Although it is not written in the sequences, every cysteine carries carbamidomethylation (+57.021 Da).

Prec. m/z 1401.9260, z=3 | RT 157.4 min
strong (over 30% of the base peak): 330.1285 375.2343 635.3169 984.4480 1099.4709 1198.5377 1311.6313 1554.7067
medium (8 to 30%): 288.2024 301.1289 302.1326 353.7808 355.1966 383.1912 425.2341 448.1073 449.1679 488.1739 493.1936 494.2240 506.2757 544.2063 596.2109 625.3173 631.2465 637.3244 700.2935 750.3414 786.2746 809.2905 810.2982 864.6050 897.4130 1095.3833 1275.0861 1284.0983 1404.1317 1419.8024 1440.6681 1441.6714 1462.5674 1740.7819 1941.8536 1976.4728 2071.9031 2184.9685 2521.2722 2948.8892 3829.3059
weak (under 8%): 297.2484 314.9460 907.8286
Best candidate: [+42.0106]-SAEYDNSDNGPEGMEPDGIIESNWNEIVDSFDEMSLR (confident)
Modified residues: acetylation on the N-terminus
Calculated monoisotopic mass: 4202.7481 Da
Bond coverage: 18 of 36
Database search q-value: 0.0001
Protein match: RNA helicase (LOC115589498, A0A671XKQ0)
Observed mass: 4202.756 Da
Fragment matches: 288.2024 is y2 | 375.2343 is y3 | 506.2757 is y4 | 635.3169 is y5 | 750.3414 is y6 | 897.4130 is y7 | 984.4480 is y8 | 1099.4709 is y9 | 1198.5377 is y10 | 1311.6313 is y11 | 1440.6681 is y12 | 1554.7067 is y13 | 1740.7819 is y14 | 1941.8536 is y16 | 330.1285 is b3 | 493.1936 is b4 | 809.2905 is b7 | 1095.3833 is b10 | 1275.0861 is y22-NH3^2+ | 302.1326 is a3 | 301.1289 is internal NW | 383.1912 is internal PDGI | 544.2063 is internal PEGME | 625.3173 is internal PDGIIE | 1441.6714 is y12 isotope

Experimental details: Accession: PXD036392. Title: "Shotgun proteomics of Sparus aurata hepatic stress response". Sampled organism(s): Sparus aurata. Sample conditions: material: liver; trial: overcrowding; time: 54 days. Enzyme: trypsin. Tandem mass spectra were obtained on Q Exactive.